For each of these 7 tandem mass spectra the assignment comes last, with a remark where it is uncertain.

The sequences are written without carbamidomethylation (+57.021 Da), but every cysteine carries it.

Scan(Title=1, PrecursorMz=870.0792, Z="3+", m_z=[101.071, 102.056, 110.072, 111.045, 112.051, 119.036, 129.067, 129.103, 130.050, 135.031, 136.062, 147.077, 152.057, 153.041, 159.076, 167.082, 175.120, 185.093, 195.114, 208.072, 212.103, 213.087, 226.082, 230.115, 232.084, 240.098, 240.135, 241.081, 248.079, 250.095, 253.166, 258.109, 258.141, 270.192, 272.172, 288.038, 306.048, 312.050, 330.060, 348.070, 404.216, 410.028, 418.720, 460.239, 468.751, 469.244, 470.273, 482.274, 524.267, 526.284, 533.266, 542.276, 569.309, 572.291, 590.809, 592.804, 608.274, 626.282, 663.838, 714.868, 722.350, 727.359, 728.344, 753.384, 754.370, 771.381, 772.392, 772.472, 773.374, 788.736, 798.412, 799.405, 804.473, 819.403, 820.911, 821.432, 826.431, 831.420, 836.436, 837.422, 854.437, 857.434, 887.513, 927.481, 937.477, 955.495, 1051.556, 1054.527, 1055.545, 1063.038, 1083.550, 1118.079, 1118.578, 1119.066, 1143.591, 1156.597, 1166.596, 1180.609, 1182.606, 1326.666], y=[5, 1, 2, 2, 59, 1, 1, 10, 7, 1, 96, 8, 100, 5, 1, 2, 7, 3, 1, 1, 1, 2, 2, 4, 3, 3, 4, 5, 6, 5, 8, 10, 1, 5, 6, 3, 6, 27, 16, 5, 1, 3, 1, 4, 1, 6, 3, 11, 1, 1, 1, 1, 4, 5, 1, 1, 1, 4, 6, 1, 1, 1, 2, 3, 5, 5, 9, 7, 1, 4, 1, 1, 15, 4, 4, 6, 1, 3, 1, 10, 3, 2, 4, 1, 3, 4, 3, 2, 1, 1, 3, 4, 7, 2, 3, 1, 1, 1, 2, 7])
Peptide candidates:
* IRPDSPSTTQTPSSTRPVS(+79.97)EKEQ 0.65
* IRPDSPSTTQTPSST(+79.97)RPVSEKEQ 0.15
* IRPDSPSTTQTPSS(+79.97)TRPVSEKEQ 0.10
* IRPDSPSTTQTPS(+79.97)STRPVSEKEQ 0.05
These differ only in where the modification sits.
Protein's organism: Neurospora crassa
Peak annotations for the leading candidate:
* 101.07 = Imm-Q
* 102.06 = Imm-E
* 129.07 = y1-H2O+
* 130.05 = y1-NH3+
* 147.08 = y1+
* 175.12 = b3-H2O++
* 253.17 = b2-NH3+
* 258.11 = y2-H2O+
* 270.19 = b2+
* 404.22 = y3+
* 418.72 = b8-H2O++
* 469.24 = b9-H2O++
* 482.27 = b4+
* 533.27 = y4+
* 542.28 = b10++
* 569.31 = b5+
* 592.80 = b11++
* 663.84 = y12-H3PO4++
* 728.34 = b14++
* 753.38 = b7+
* 798.41 = y7-H3PO4+
* 836.44 = b8-H2O+
* 837.42 = prec-H3PO4+++
* 854.44 = b8+
* 937.48 = b9-H2O+
* 955.50 = b9+
* 1055.55 = y9-H3PO4+
* 1083.55 = b10+
* 1118.08 = b21-H3PO4++
* 1118.58 = b21-H3PO4++ iso1
* 1166.60 = b11-H2O+
* 1182.61 = b22-H3PO4++
* 1326.67 = y12-H3PO4+

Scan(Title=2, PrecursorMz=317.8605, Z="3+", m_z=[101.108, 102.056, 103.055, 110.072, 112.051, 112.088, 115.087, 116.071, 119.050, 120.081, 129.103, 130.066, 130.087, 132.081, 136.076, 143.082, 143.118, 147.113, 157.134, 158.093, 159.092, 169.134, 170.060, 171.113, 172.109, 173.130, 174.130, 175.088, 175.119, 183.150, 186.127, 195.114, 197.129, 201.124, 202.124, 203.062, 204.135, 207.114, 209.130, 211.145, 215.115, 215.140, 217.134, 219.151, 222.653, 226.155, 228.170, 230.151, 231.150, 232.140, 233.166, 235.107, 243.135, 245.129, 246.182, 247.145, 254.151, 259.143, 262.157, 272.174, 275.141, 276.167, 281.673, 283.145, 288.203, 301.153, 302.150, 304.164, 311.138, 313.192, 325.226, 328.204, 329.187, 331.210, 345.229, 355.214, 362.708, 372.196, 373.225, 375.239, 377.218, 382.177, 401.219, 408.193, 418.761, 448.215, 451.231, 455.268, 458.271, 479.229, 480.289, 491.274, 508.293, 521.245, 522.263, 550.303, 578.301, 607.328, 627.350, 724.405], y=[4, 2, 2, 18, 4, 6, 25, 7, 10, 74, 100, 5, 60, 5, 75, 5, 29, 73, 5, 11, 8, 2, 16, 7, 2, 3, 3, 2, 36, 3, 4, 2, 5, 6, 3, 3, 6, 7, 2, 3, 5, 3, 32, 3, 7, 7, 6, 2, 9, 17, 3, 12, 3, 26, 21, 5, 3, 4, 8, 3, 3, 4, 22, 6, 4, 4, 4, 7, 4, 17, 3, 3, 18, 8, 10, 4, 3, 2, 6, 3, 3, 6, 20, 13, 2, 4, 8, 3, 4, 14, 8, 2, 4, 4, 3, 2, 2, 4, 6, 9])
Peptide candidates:
* VKPFYAVK 0.99
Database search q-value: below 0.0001
Protein's organism: Neurospora crassa
Order not shown by the fragments: V1-K2, Y5-A6
Peak annotations:
* 101.11 = Imm-K
* 120.08 = Imm-F
* 129.10 = y1-H2O+
* 130.09 = y1-NH3+
* 136.08 = Imm-Y
* 147.11 = y1+
* 211.15 = b2-NH3+
* 228.17 = b2+
* 246.18 = y2+
* 325.23 = b3+
* 362.71 = y6++
* 373.23 = int. KPF
* 382.18 = int. FYA
* 408.19 = int. PFY
* 455.27 = b4-NH3+
* 479.23 = int. PFYA
* 480.29 = y4+
* 578.30 = int. PFYAV
* 627.35 = y5+
* 724.41 = y6+

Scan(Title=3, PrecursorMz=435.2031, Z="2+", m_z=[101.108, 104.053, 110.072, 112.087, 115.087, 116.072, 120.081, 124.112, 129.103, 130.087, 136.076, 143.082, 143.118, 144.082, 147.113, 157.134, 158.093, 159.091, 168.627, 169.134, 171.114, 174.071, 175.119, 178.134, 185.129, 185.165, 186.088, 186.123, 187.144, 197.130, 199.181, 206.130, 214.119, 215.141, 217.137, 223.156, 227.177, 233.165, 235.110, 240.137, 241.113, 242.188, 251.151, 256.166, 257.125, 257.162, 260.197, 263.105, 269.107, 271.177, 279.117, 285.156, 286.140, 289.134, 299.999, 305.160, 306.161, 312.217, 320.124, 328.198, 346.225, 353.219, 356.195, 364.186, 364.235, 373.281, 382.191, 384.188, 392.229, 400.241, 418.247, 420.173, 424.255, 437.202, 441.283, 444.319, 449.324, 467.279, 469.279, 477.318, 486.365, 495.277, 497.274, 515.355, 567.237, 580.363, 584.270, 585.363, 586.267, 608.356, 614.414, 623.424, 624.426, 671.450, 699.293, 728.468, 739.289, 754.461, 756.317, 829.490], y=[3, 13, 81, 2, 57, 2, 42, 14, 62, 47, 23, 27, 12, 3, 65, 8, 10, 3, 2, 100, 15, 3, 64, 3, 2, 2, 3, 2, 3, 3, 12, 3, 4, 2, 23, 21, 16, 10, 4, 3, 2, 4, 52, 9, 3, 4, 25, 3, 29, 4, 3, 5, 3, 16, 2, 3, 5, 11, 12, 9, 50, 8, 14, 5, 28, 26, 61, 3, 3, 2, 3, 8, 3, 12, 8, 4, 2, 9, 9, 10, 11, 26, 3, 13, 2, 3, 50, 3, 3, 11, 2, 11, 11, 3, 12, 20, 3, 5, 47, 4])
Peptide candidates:
* LGDFMMR 0.99
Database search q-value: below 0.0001
Protein's organism: Neurospora crassa
Order not shown by the fragments: none
Peak annotations:
* 104.05 = Imm-M
* 112.09 = Imm-R-NH3
* 120.08 = Imm-F
* 143.12 = a2+
* 158.09 = y1-NH3+
* 171.11 = b2+
* 175.12 = y1+
* 286.14 = b3+
* 289.13 = y2-NH3+
* 306.16 = y2+
* 320.12 = int. GDF
* 420.17 = y3-NH3+
* 437.20 = y3+
* 567.24 = y4-NH3+
* 584.27 = y4+
* 699.29 = y5+
* 739.29 = y6-NH3+
* 756.32 = y6+

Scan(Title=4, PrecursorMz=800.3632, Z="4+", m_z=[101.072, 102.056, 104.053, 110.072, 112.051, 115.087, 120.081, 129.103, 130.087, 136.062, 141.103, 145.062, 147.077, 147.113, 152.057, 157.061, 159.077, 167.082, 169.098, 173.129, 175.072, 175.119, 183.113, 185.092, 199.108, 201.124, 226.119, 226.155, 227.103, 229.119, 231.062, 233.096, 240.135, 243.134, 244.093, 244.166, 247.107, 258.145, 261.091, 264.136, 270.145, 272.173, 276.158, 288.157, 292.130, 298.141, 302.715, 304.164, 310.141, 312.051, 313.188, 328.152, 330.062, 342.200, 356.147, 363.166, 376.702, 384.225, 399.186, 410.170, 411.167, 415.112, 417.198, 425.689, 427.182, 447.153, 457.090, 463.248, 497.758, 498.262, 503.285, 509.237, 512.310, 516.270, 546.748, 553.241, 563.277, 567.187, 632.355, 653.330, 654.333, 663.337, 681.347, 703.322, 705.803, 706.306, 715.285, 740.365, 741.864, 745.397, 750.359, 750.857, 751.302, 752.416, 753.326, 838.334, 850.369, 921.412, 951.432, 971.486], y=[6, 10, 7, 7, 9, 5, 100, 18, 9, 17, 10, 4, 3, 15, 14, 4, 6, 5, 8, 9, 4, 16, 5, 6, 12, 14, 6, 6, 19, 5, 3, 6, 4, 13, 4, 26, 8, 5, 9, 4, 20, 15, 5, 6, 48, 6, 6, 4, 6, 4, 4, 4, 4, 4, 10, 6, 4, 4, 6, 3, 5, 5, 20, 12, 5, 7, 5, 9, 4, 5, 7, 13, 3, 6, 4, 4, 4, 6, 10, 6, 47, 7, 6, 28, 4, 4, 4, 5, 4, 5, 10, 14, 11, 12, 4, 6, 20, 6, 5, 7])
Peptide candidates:
* SSLEVPEEAGSAISHPADGNSNGAAPAEAGT(+79.97)PK 0.90
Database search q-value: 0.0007
Protein's organism: Neurospora crassa
Order not shown by the fragments: P6-A24, A27-E28, A29-T31
Peak annotations:
* 102.06 = Imm-E
* 110.07 = Imm-H
* 129.10 = y1-H2O+
* 130.09 = y1-NH3+
* 147.08 = a2+
* 147.11 = y1+
* 157.06 = b2-H2O+
* 175.07 = b2+
* 226.16 = y2-H2O+
* 244.17 = y2+
* 270.15 = b3-H2O+
* 288.16 = b3+
* 376.70 = y8-H3PO4++
* 384.23 = y4-H3PO4+
* 399.19 = b4-H2O+
* 417.20 = b4+
* 425.69 = y8++
* 498.26 = b5-H2O+
* 516.27 = b5+
* 553.24 = y5+
* 753.33 = y7+
* 850.37 = y8+
* 921.41 = y9+

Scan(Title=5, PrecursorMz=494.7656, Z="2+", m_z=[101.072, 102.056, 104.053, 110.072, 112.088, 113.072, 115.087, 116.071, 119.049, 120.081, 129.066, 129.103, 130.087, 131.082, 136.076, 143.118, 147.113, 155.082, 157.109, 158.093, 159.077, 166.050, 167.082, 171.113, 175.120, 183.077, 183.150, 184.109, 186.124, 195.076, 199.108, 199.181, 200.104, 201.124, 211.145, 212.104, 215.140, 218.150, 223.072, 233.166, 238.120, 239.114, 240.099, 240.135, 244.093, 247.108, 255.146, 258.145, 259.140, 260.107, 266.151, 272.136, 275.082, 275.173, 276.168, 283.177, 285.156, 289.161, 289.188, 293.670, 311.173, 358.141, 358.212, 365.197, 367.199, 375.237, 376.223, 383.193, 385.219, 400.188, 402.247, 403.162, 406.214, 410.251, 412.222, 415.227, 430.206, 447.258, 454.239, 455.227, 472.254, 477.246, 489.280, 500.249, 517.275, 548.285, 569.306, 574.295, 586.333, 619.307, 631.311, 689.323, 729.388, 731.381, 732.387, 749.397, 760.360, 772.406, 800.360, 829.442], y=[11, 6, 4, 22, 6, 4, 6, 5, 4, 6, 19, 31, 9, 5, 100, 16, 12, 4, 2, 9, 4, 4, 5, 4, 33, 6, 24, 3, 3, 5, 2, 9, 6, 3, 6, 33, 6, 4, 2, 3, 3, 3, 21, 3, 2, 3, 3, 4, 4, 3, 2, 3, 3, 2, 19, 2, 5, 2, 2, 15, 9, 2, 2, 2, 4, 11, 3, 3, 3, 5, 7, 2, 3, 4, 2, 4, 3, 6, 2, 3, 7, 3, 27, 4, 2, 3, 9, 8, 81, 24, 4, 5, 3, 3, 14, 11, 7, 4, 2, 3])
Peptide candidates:
* AQQLAAMQK 0.90
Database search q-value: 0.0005
Protein's organism: Neurospora crassa
Order not shown by the fragments: A1-Q2, Q3-L4
Peak annotations:
* 101.07 = Imm-Q
* 104.05 = Imm-M
* 129.10 = y1-H2O+
* 130.09 = y1-NH3+
* 147.11 = y1+
* 183.08 = b2-NH3+
* 200.10 = b2+
* 258.15 = y2-NH3+
* 275.17 = y2+
* 406.21 = y3+
* 477.25 = y4+
* 548.29 = y5+
* 772.41 = y7-NH3+

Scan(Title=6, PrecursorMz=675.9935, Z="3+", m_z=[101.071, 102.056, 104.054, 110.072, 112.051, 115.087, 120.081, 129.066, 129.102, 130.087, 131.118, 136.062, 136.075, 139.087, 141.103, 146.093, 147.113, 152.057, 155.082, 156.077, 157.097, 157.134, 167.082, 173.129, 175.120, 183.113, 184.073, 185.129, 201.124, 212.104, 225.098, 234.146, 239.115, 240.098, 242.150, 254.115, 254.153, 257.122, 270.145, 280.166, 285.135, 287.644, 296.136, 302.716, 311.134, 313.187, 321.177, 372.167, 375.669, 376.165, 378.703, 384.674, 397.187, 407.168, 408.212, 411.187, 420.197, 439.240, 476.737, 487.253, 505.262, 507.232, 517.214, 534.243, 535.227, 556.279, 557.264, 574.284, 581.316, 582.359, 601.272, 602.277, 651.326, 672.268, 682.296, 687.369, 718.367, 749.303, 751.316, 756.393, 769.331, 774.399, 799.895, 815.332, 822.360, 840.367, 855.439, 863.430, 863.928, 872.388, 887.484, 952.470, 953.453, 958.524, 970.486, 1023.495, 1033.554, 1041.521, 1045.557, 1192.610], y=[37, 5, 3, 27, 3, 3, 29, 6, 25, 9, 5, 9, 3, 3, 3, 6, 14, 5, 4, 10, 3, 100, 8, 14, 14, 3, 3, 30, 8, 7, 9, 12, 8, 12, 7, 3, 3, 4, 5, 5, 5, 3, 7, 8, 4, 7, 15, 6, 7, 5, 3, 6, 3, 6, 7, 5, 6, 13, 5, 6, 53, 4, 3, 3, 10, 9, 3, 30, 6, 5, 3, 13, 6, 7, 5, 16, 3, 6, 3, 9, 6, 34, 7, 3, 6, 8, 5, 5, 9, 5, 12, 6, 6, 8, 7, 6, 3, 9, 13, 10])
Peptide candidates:
* ALQQASHFSALSIS(+79.97)PSSSK 0.99
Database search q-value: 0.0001
Protein's organism: Neurospora crassa
Order not shown by the fragments: A1-L2, Q4-S9, S12-I13
Peak annotations:
* 101.07 = Imm-Q
* 110.07 = Imm-H
* 120.08 = Imm-F
* 129.10 = y1-H2O+
* 130.09 = y1-NH3+
* 147.11 = y1+
* 157.13 = a2+
* 173.13 = int. LS-CO
* 183.11 = int. LS-H2O
* 185.13 = b2+
* 201.12 = int. LS
* 225.10 = int. SH
* 234.15 = y2+
* 242.15 = int. LQ
* 285.14 = int. HF
* 287.64 = y6-H3PO4++
* 296.14 = int. ASH
* 313.19 = b3+
* 321.18 = y3+
* 372.17 = int. SHF
* 408.21 = y4+
* 476.74 = b9-H2O++
* 487.25 = y5-H2O+
* 505.26 = y5+
* 574.28 = y6-H3PO4+
* 672.27 = y6+
* 687.37 = y7-H3PO4+
* 718.37 = b7-H2O+
* 774.40 = y8-H3PO4+
* 872.39 = y8+
* 887.48 = y9-H3PO4+
* 952.47 = b9-H2O+
* 953.45 = b9-NH3+
* 958.52 = y10-H3PO4+
* 970.49 = b9+
* 1023.50 = b10-H2O+
* 1041.52 = b10+
* 1045.56 = y11-H3PO4+
* 1192.61 = y12-H3PO4+

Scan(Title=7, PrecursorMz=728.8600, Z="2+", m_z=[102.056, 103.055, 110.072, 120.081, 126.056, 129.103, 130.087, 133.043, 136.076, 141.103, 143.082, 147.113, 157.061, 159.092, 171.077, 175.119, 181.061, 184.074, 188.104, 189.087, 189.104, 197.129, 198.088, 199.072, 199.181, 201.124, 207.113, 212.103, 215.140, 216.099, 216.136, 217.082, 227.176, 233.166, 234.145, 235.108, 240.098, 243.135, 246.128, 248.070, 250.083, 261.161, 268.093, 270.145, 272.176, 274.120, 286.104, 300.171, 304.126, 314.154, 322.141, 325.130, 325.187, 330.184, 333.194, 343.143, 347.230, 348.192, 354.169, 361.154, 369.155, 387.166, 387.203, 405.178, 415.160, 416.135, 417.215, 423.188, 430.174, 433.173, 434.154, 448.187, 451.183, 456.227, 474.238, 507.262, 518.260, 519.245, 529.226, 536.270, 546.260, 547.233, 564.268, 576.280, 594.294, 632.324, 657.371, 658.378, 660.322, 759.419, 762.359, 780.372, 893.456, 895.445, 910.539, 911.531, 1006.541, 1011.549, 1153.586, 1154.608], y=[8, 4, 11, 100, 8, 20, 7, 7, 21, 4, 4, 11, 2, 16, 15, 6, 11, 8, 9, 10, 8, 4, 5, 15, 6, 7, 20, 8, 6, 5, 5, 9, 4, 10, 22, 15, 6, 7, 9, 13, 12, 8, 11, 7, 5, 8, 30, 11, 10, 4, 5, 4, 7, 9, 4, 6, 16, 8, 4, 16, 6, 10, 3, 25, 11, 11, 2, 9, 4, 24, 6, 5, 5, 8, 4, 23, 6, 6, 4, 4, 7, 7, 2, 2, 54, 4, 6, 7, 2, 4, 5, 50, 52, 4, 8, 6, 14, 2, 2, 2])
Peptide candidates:
* ESSFILWSCLSK 0.99
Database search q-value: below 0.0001
Protein's organism: Neurospora crassa
Order not shown by the fragments: E1-S2, S3-F4
Peak annotations:
* 102.06 = a1+
* 120.08 = Imm-F
* 129.10 = y1-H2O+
* 130.09 = y1-NH3+
* 133.04 = Imm-C(cam)
* 147.11 = y1+
* 159.09 = Imm-W
* 189.09 = a2+
* 199.07 = b2-H2O+
* 199.18 = int. IL-CO
* 201.12 = int. LS
* 207.11 = int. SF-CO
* 216.14 = y2-H2O+
* 217.08 = b2+
* 227.18 = int. IL
* 233.17 = int. FI-CO
* 234.15 = y2+
* 235.11 = int. SF
* 248.07 = int. SC
* 261.16 = int. FI
* 272.18 = int. LW-CO
* 274.12 = int. WS
* 286.10 = b3-H2O+
* 300.17 = int. LW
* 322.14 = int. SSF
* 330.18 = int. SFI-H2O
* 343.14 = int. SCL-H2O
* 347.23 = y3+
* 348.19 = int. SFI
* 361.15 = int. SCL
* 387.20 = int. LWS
* 423.19 = a4+
* 433.17 = b4-H2O+
* 448.19 = int. SCLS
* 451.18 = b4+
* 507.26 = y4+
* 536.27 = a5+
* 546.26 = b5-H2O+
* 547.23 = int. LWSC
* 564.27 = b5+
* 576.28 = y5-H2O+
* 594.29 = y5+
* 762.36 = y6-H2O+
* 780.37 = y6+
* 893.46 = y7+
* 1006.54 = y8+

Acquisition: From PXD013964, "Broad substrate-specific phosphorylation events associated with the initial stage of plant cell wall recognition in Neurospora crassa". Sample origin: Neurospora crassa. Proteolysis was carried out with trypsin. Source instrument: Q Exactive.